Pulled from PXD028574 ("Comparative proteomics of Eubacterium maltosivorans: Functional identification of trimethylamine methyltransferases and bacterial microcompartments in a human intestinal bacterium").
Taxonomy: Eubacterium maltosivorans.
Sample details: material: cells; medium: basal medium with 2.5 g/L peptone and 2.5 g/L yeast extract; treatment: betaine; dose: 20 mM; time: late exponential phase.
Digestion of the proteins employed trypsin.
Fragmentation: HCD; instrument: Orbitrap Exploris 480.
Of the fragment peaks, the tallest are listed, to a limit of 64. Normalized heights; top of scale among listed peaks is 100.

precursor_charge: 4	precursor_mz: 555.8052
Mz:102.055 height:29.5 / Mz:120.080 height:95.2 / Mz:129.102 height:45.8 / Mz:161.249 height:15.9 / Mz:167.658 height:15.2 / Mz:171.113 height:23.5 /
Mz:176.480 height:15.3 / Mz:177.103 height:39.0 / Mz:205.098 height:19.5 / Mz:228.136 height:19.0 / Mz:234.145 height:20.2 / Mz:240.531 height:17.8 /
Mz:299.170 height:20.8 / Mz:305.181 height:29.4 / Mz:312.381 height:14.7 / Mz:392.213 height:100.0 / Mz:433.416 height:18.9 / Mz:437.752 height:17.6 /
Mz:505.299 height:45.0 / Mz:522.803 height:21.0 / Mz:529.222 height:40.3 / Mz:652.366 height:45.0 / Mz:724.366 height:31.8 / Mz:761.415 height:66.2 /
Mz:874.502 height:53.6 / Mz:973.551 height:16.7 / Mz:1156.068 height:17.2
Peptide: GFVKYEPQGAVAVITIDREK - very likely
Formula: C101H162N26O30 | Mass error: -1.5 ppm | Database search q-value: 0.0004 | Taxon: Eubacterium maltosivorans | Order taken from the database: G1-F2, V3-E6, P7-V11, T15-K20
What each peak is:
Mz:102.055 height:29.5 annotation:imm E / Mz:120.080 height:95.2 annotation:imm F / Mz:129.102 height:45.8 annotation:y1-18 / Mz:161.249 height:15.9 annotation:none / Mz:167.658 height:15.2 annotation:none / Mz:171.113 height:23.5 annotation:int. AV /
Mz:176.480 height:15.3 annotation:none / Mz:177.103 height:39.0 annotation:a2 / Mz:205.098 height:19.5 annotation:b2 / Mz:228.136 height:19.0 annotation:int. GAV / Mz:234.145 height:20.2 annotation:none / Mz:240.531 height:17.8 annotation:none /
Mz:299.170 height:20.8 annotation:int. GAVA / Mz:305.181 height:29.4 annotation:none / Mz:312.381 height:14.7 annotation:none / Mz:392.213 height:100.0 annotation:none / Mz:433.416 height:18.9 annotation:none / Mz:437.752 height:17.6 annotation:y7(2+) /
Mz:505.299 height:45.0 annotation:none / Mz:522.803 height:21.0 annotation:y9(2+) / Mz:529.222 height:40.3 annotation:none / Mz:652.366 height:45.0 annotation:none / Mz:724.366 height:31.8 annotation:b6 / Mz:761.415 height:66.2 annotation:y6 /
Mz:874.502 height:53.6 annotation:y7 / Mz:973.551 height:16.7 annotation:y8 / Mz:1156.068 height:17.2 annotation:none